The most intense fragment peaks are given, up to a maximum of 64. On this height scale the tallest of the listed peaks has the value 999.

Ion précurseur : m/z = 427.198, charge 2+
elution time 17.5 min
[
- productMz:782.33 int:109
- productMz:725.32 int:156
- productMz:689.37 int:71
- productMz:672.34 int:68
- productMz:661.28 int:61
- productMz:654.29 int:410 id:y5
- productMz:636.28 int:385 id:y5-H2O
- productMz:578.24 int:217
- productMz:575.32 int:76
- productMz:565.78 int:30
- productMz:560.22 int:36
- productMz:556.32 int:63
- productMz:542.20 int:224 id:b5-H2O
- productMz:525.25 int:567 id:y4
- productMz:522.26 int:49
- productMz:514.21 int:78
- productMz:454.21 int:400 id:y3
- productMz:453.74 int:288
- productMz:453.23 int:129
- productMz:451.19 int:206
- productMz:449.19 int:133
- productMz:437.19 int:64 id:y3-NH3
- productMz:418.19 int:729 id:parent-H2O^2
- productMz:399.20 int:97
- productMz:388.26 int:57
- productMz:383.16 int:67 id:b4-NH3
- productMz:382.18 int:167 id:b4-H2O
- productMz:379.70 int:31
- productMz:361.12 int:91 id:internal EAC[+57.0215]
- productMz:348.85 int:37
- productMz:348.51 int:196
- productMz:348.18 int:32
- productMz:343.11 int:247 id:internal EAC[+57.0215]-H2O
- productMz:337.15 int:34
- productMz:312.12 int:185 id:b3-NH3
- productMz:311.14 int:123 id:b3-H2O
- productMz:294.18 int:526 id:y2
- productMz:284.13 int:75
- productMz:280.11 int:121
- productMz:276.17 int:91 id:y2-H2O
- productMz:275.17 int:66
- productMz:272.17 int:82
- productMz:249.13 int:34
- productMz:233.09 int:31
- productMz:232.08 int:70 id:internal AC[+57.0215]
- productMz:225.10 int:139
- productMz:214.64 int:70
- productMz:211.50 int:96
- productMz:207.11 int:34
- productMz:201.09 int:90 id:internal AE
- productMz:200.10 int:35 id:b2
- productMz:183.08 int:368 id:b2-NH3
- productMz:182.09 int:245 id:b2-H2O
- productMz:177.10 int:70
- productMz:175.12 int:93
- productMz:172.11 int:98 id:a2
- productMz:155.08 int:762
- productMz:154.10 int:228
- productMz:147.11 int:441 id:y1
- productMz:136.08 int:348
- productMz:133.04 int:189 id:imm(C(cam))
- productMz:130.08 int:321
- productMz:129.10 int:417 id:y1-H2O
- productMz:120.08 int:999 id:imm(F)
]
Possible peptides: {"QAEAC[+57.0215]FK": "very strong"}
Modifications: carbamidomethylation on C5 | Calculated mass: 852.3800 Da | Explained intensity: 60% | Source protein: 3-5 exonuclease family protein (BruAb1_0117, Q57FQ1) | Taxon: Brucella abortus | Observed mass: 852.381 Da

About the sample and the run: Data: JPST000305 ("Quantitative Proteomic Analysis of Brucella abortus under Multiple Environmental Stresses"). In terms of species, the sample is from Brucella abortus. Sample conditions: strain: 104-M; material: cells. Proteolytic enzyme: trypsin. Acquisition was done on Q Exactive.